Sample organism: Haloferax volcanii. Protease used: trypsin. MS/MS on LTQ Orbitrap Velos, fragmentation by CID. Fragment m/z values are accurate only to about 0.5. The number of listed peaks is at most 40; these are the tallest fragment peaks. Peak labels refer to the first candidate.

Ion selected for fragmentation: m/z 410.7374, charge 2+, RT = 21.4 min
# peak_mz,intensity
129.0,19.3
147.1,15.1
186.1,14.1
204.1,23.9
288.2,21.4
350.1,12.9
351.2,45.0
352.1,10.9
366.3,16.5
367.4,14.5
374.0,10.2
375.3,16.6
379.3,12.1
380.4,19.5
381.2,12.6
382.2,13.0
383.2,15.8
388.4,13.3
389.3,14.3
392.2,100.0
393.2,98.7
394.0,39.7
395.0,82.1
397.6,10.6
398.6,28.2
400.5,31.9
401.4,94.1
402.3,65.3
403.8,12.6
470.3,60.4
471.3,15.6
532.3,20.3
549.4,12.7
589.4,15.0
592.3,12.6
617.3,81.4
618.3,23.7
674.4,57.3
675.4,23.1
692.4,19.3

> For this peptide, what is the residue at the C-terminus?
The residue is lysine (K).

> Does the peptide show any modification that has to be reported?
None.

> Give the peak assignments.
a1 or y1-18: 129.0
y1: 147.1
y2-18: 186.1
y2: 204.1
y3: 351.2
y3+i: 352.1
precursor-18(2+): 401.4
b4: 470.3
b4+i: 471.3
y5-17: 532.3
y5: 549.4
b5: 617.3
b5+i: 618.3
b6: 674.4
b6+i: 675.4

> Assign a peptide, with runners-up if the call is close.
RDVVFGK
Match probability: 0.98